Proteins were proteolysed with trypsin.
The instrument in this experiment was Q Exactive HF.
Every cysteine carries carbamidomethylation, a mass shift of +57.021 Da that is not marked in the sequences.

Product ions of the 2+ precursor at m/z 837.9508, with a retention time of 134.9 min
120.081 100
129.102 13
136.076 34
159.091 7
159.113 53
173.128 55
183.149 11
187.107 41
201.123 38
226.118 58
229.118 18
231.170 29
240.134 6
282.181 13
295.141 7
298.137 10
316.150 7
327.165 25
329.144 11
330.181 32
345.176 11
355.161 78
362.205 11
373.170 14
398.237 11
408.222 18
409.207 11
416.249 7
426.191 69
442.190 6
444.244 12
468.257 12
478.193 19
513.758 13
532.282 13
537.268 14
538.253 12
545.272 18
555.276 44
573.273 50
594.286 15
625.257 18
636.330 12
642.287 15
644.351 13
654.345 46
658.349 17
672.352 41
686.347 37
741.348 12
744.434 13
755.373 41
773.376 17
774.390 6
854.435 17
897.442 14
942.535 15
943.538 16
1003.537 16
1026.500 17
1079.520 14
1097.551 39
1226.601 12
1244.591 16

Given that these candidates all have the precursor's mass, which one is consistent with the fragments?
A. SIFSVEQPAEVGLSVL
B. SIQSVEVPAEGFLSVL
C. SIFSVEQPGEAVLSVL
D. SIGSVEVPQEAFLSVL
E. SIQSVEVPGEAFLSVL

The peptide is SIGSVEVPQEAFLSVL (D).

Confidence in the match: confident
Marked peaks:
F immonium 120.081
a2 173.128
b2 201.123
y2 231.170
b3-H2O 240.134
internal SVE-H2O 298.137
internal SVE 316.150
b4-H2O 327.165
internal QEA 329.144
b4 345.176
internal PQE 355.161
internal GSVE 373.170
a5 416.249
b5 444.244
b6-H2O 555.276
b7-H2O 654.345
b7 672.352
internal PQEAFL 686.347
y9 1003.537
b10 1026.500
b11-H2O 1079.520
b11 1097.551
b12-H2O 1226.601
b12 1244.591